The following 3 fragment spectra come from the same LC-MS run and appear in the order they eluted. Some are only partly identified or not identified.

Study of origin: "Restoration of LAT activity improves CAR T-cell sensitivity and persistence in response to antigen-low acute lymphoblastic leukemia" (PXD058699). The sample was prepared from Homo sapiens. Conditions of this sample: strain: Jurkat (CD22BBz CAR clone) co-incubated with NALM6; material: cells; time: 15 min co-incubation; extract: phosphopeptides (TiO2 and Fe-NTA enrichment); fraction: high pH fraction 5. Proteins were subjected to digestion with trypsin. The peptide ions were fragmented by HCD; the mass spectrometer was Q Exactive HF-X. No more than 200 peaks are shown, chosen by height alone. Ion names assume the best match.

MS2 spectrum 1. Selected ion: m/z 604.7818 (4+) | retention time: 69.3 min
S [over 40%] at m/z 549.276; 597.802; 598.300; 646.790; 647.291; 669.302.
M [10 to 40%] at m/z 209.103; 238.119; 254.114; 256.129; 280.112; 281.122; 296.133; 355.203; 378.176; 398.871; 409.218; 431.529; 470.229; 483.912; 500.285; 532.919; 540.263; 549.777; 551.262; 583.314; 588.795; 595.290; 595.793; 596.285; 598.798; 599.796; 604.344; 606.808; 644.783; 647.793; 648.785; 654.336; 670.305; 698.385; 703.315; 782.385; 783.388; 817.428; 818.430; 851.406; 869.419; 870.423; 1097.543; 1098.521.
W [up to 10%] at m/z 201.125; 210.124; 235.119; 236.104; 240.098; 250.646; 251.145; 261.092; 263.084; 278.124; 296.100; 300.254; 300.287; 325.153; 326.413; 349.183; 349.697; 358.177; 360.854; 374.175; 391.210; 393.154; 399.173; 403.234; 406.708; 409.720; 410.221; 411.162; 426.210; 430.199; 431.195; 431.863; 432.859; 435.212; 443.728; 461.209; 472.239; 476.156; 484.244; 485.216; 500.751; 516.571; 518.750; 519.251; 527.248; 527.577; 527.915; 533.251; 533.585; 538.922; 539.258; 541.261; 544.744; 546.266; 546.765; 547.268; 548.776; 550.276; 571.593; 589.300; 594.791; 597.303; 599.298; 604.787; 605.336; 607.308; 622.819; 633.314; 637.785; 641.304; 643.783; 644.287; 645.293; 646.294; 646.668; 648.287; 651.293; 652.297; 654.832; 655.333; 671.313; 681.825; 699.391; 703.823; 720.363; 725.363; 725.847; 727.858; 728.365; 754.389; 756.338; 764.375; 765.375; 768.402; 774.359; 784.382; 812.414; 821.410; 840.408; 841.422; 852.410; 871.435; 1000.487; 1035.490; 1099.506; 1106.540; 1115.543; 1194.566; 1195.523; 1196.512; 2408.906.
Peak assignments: int SL 201.125, b(2) 209.103, int PH 235.119, int PSA-18 238.119, int PSA 256.129, int ME 261.092, b(3)-18 278.124, b(3) 296.133, y(3) 355.203, int LME 374.175, b(4)-18 391.210, y(11)^3+ 399.173, b(4) 409.218, b(4) isotope 410.221, b(8)-18^2+ 426.210, y(12)^3+ 431.529, y(12)^3+ isotope 431.863, b(8)^2+ 435.212, y(8)-98^2+ 443.728, int SLME 461.209, y(4) 470.229, y(9)-98^2+ 472.239, int PPGGS[Phospho] 476.156, y(10)-98^2+ 500.751, y(15)^3+ 516.571, b(10)^2+ 527.248, b(5) 540.263, b(5) isotope 541.261, y(11)-98^2+ 549.276, y(11)-98^2+ isotope 549.777, y(11)-98^2+ 2nd isotope 550.276, y(5) 583.314, y(12)-98^2+ 597.802, y(12)-98^2+ isotope 598.300, y(12)-98^2+ 2nd isotope 598.798, y(12)-98^2+ 3rd isotope 599.298, y(13)-98^2+ 633.314, y(12)-18^2+ 637.785, a(6) 641.304, y(12)^2+ 646.790, y(12)^2+ isotope 647.291, y(12)^2+ 2nd isotope 647.793, b(6)-18 651.293, b(6)-18 isotope 652.297, b(6) 669.302, b(6) isotope 670.305, b(6) 2nd isotope 671.313, y(15)-98^2+ 725.363, a(7) 754.389, b(7)-18 764.375, b(7)-18 isotope 765.375, y(15)^2+ 774.359, b(7) 782.385, b(7) isotope 783.388, y(7) 817.428, y(7) isotope 818.430, a(8) 841.422, b(8)-18 851.406, b(8)-18 isotope 852.410, b(8) 869.419, b(8) isotope 870.423, y(10)-98 1000.487, b(10)-18 1035.490, y(11)-98 1097.543, b(11)-18 1106.540, y(11) 1195.523
Interpretation: AHSLMELSPSAPPGGS[Phospho]PHLDSSR[Label:13C(6)]
Confidence: 0.99
Calculated monoisotopic mass: 2415.0986 Da; Organism: Homo sapiens

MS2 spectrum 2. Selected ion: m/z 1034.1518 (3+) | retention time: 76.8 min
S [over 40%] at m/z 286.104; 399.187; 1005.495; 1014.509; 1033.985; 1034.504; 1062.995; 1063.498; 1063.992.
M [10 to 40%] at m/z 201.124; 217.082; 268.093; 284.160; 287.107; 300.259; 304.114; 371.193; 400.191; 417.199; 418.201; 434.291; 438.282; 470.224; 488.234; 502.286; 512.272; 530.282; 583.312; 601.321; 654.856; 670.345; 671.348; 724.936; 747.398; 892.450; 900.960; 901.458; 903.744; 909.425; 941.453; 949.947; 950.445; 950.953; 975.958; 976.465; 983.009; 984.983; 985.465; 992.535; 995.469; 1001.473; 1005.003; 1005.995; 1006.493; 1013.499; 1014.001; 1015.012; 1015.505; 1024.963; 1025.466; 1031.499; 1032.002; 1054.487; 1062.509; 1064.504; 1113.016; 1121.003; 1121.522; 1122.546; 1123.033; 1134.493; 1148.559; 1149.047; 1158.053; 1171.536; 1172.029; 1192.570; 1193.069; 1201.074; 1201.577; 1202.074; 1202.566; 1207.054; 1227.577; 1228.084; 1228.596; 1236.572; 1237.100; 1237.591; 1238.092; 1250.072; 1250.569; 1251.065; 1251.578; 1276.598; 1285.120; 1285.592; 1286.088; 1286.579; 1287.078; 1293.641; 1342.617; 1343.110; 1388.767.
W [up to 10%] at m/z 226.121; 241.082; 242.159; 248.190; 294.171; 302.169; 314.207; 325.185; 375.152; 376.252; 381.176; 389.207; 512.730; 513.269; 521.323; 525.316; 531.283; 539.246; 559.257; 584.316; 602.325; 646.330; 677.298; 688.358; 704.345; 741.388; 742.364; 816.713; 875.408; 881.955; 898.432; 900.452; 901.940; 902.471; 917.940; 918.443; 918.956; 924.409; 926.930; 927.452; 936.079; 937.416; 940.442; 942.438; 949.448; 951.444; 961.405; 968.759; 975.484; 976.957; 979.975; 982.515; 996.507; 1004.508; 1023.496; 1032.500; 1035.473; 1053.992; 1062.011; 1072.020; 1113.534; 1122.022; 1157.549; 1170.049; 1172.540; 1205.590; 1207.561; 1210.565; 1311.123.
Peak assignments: int SL 201.124, b(2) 217.082, int PQ 226.121, int VSP 284.160, b(3)-18 286.104, b(3)-18 isotope 287.107, int TSL 302.169, b(3) 304.114, int SLL 314.207, int SPVS 371.193, int SATD 375.152, b(4)-18 399.187, b(4)-18 isotope 400.191, b(4) 417.199, b(4) isotope 418.201, y(4) 434.291, a(5) 502.286, b(5)-18 512.272, y(5) 521.323, b(5) 530.282, b(5) isotope 531.283, int PQM[Oxidation]VS 559.257, b(6)-18 583.312, b(6)-18 isotope 584.316, b(6) 601.321, b(6) isotope 602.325, b(7)-18 670.345, b(7)-18 isotope 671.348, b(7) 688.358, b(8)-18 741.388, y(16)-98^2+ 901.458, y(16)-64^2+ 918.443, y(16)-18^2+ 941.453, y(16)^2+ 950.445, y(16)^2+ isotope 950.953, y(9) 992.535, y(18)-98^2+ 1014.509, y(18)-98^2+ isotope 1015.012, y(18)-98^2+ 2nd isotope 1015.505, y(18)-64^2+ 1031.499, y(18)-64^2+ isotope 1032.002, y(18)-64^2+ 2nd isotope 1032.500, y(18)^2+ 1063.498, y(18)^2+ isotope 1063.992, y(19)-98^2+ 1072.020, y(19)^2+ 1121.003, y(20)-98^2+ 1122.546, y(20)^2+ 1171.536, y(20)^2+ isotope 1172.029, y(20)^2+ 2nd isotope 1172.540, b(12) 1201.577, y(21)^2+ 1207.054, y(21)^2+ isotope 1207.561, y(23)-98^2+ 1237.100, y(23)-98^2+ isotope 1237.591, y(23)-98^2+ 2nd isotope 1238.092, y(22)^2+ 1250.569, y(22)^2+ isotope 1251.065, y(23)^2+ 1286.088, y(23)^2+ isotope 1286.579, y(23)^2+ 2nd isotope 1287.078, y(24)-98^2+ 1293.641, y(24)^2+ 1342.617, y(24)^2+ isotope 1343.110, y(12) 1388.767
Interpretation: DTSLLASATDPEPC[Carbamidomethyl]SS[Phospho]PHR[Label:13C(6)]PQM[Oxidation]VSPVSK[Label:2H(4)]
Confidence: 0.85
Also possible: DTSLLASATDPEPC[Carbamidomethyl]S[Phospho]SPHR[Label:13C(6)]PQM[Oxidation]VSPVSK[Label:2H(4)] [0.15]
Positional isomers that this scan does not fully resolve.
Calculated monoisotopic mass: 3099.4288 Da; Organism: Homo sapiens

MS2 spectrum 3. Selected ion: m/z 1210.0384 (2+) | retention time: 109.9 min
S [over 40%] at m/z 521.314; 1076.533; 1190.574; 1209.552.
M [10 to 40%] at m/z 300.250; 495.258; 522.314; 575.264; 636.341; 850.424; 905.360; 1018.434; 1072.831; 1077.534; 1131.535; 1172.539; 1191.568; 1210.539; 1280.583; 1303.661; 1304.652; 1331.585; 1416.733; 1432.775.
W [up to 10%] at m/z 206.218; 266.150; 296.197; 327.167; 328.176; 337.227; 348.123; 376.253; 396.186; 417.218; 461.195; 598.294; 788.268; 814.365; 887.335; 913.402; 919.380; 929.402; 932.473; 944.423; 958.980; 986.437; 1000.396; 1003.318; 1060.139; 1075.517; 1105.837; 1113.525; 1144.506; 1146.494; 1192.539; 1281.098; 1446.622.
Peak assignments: y(3) 337.227, b(4)-98 417.218, y(5) 521.314, y(5) isotope 522.314, y(6) 636.341, y(8) 850.424, b(8)-98 905.360, y(17)-17^2+ 944.423, b(8) 1003.318, b(9)-98 1018.434, y(10) 1076.533, y(10) isotope 1077.534, b(10)-98 1131.535, y(11) 1190.574, y(11) isotope 1191.568, y(12) 1303.661, y(13) 1416.733
Interpretation: VTFS[Phospho]EDDEIINPEDVDPSVGR[Label:13C(6)]
Confidence: 0.65
Also possible: VT[Phospho]FSEDDEIINPEDVDPSVGR[Label:13C(6)] [0.25]
Positional isomers that this scan does not fully resolve.
Organism: Homo sapiens